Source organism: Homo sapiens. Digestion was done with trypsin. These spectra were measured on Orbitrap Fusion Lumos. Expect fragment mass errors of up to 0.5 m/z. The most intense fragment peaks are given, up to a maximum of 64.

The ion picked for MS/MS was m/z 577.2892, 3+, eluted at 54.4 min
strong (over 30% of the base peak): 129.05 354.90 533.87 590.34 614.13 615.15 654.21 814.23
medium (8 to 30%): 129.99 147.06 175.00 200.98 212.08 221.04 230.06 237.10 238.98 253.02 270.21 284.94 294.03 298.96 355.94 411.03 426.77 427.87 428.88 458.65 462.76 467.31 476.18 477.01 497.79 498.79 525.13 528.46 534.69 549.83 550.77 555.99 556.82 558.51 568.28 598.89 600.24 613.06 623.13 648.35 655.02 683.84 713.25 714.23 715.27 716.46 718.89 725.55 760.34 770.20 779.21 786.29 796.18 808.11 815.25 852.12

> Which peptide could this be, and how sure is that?
1. LRGTADVTHDLQEM[+15.9949]K	0.99

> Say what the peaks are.
- b10++, 533.87
- b6, 614.13
- y1-H2O, 129.05
- b11++, 590.34
- b6 iso1, 615.15
- b12++, 654.21
- b8, 814.23
- b7, 713.25
- y1, 147.06
- b13++, 718.89
- b2-NH3, 253.02
- y2, 294.03
- b9++, 476.18
- b7 iso1, 714.23
- y7++, 458.65
- b8 iso1, 815.25
- y6, 779.21
- b2, 270.21